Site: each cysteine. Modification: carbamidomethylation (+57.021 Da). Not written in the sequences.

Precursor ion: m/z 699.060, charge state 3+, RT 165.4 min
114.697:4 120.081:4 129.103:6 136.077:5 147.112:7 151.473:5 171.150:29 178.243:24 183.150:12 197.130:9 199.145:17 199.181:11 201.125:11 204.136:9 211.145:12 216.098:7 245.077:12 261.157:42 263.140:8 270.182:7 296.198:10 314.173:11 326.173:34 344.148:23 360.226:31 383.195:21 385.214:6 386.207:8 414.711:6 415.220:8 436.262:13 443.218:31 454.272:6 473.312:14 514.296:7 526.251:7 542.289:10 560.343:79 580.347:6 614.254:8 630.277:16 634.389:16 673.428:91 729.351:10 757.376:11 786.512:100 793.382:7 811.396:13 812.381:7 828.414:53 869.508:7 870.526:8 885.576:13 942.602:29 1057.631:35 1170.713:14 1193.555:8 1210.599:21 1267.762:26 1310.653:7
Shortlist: {"VVDEVTNAPLDGVLLSLVGGK": "99%"}
Theoretical neutral mass: 2094.1572 Da | Intensity explained: 80% | Protein's organism: Caenorhabditis elegans | Neutral mass: 2094.158 Da | Order not fixed by the main ion series: T6-N7
Identified fragments: 129.103 -> y1-H2O; 147.112 -> y1; 171.150 -> a2; 183.150 -> int PL-CO; 199.145 -> b2; 201.125 -> int VT; 204.136 -> y2; 211.145 -> int PL; 216.098 -> int TN; 245.077 -> int DE; 261.157 -> y3; 270.182 -> int GVL; 314.173 -> b3; 326.173 -> int PLD; 344.148 -> int VDE; 360.226 -> y4; 383.195 -> int PLDG; 386.207 -> int VTNA; 415.220 -> a4; 443.218 -> b4; 473.312 -> y5; 542.289 -> b5; 560.343 -> y6; 634.389 -> y13++; 673.428 -> y7; 757.376 -> b7; 786.512 -> y8; 811.396 -> b8-NH3; 828.414 -> b8; 885.576 -> y9; 942.602 -> y10; 1057.631 -> y11; 1170.713 -> y12; 1210.599 -> b12; 1267.762 -> y13

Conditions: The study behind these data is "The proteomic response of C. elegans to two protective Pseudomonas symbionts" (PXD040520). Sample origin: Caenorhabditis elegans. Sample details: material: whole body; genotype: wild type; treatment: Pseudomonas lurida MYb11; time: 12 h post L4 (young adult); medium: peptone-free medium plates. Peptides were generated by digestion with trypsin. Data were collected with HCD fragmentation on Orbitrap Fusion Lumos.